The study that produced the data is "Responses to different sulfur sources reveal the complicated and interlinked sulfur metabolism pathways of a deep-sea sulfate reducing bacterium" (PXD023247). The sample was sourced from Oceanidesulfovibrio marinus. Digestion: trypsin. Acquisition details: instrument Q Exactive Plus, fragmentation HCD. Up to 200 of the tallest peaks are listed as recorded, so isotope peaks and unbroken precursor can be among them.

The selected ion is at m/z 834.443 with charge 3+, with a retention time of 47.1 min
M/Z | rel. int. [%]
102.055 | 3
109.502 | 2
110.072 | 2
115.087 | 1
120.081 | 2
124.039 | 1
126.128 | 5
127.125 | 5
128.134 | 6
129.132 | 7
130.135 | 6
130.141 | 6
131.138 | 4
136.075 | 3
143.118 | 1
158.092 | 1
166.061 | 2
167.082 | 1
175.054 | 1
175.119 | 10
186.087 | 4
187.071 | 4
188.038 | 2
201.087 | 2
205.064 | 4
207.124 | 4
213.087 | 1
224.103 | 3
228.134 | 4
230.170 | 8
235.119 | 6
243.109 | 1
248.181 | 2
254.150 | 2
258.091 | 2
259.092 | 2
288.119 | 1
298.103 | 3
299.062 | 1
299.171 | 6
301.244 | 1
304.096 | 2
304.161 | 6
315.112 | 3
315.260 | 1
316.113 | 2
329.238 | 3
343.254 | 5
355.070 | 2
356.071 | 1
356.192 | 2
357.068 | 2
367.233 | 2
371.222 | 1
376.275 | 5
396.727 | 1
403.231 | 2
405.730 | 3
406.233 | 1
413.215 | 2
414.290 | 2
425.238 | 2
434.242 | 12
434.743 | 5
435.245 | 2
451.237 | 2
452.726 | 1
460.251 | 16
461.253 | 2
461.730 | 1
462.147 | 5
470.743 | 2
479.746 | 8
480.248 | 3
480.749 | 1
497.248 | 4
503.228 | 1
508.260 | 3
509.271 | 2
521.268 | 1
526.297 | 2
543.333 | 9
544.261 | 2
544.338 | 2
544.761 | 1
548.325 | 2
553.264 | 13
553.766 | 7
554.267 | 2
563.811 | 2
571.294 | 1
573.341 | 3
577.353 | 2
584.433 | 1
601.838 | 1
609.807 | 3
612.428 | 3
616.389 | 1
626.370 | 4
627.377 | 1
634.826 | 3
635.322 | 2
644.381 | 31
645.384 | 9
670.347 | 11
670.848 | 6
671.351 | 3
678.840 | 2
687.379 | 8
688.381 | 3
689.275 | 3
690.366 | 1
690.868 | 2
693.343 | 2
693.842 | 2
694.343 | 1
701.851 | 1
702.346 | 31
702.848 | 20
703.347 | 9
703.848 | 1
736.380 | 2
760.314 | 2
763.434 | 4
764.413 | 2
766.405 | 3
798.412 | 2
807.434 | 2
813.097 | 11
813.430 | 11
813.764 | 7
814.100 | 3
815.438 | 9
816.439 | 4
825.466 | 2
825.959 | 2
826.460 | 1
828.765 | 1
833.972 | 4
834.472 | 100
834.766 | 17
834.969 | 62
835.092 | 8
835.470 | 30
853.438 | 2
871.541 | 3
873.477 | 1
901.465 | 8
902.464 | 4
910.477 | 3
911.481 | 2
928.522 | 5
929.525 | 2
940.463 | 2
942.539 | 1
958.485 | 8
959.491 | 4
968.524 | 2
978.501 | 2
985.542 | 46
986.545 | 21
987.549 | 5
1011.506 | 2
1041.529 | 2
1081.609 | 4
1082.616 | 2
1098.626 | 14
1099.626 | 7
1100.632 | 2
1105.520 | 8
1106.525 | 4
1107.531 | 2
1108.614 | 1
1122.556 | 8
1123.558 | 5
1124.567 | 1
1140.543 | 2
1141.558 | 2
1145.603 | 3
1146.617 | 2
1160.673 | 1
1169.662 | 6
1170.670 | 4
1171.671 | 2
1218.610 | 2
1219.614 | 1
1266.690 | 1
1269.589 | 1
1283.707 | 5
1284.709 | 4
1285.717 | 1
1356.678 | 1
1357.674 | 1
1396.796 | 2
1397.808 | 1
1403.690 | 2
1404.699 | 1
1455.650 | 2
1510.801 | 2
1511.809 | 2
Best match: [TMT6plex]-IAETPC[Carbamidomethyl]GM[Oxidation]LNAIGLQNIGVER
Certainty: firm
Mods: a TMT 6/10/11-plex tag on the N-terminus, carbamidomethylation on C6 and oxidation on M8; Molecular formula: C103[13C]4H182N29[15N]O34S2; Monoisotopic mass: 2500.2981 Da; Explained intensity: 41%; Backbone bonds with an ion: 19 of 20; Source protein: Dihydroorotate dehydrogenase (pyrD, A0ABX6NJV3); Position in protein: 67-87; Species: Oceanidesulfovibrio marinus
Peak assignments: 102.055 [immonium E] | 126.128 [tag reporter] | 127.125 [tag reporter] | 128.134 [tag reporter] | 129.132 [tag reporter] | 130.135 [tag reporter] | 130.141 [tag reporter] | 131.138 [tag reporter] | 158.092 [y1-NH3] | 175.119 [y1] | 186.087 [int(NA)] | 201.087 [int(AE)] | 205.064 [int(GM[Oxidation])] | 228.134 [int(LN)] | 230.170 [cleaved tag] | 243.109 [int(QN)] | 258.091 [int(PC[Carbamidomethyl])] | 299.171 [int(LNA)] | 304.161 [y2] | 315.112 [int(PC[Carbamidomethyl]G)] | 315.260 [a1] | 343.254 [b1] | 356.192 [int(LQN)] | 403.231 [y3] | 413.215 [int(GLQN)] | 414.290 [b2] | 460.251 [y4] | 461.253 [y4 isotope] | 462.147 [int(PC[Carbamidomethyl]GM[Oxidation])] | 543.333 [b3] | 544.338 [b3 isotope] | 573.341 [y5] | 616.389 [a4] | 626.370 [b4-H2O] | 627.377 [b4-H2O isotope] | 644.381 [b4] | 645.384 [b4 isotope] | 670.347 [y6-NH3] | 671.351 [y6-NH3 isotope] | 687.379 [y6] | 688.381 [y6 isotope] | 689.275 [int(PC[Carbamidomethyl]GM[Oxidation]LN)] | 798.412 [y7-NH3] | 815.438 [y7] | 816.439 [y7 isotope] | 828.765 [p-NH3+++] | 901.465 [b6] | 902.464 [b6 isotope] | 928.522 [y8] | 929.525 [y8 isotope] | 958.485 [b7] | 959.491 [b7 isotope] | 968.524 [y9-NH3] | 985.542 [y9] | 986.545 [y9 isotope] | 987.549 [y9 2nd isotope] | 1041.529 [b8-CH4SO] | 1098.626 [y10] | 1099.626 [y10 isotope] | 1100.632 [y10 2nd isotope] | 1105.520 [b8] | 1106.525 [b8 isotope] | 1107.531 [b8 2nd isotope] | 1169.662 [y11] | 1170.670 [y11 isotope] | 1171.671 [y11 2nd isotope] | 1218.610 [b9] | 1219.614 [b9 isotope] | 1266.690 [y12-NH3] | 1283.707 [y12] | 1284.709 [y12 isotope] | 1285.717 [y12 2nd isotope] | 1396.796 [y13] | 1397.808 [y13 isotope] | 1403.690 [b11] | 1404.699 [b11 isotope]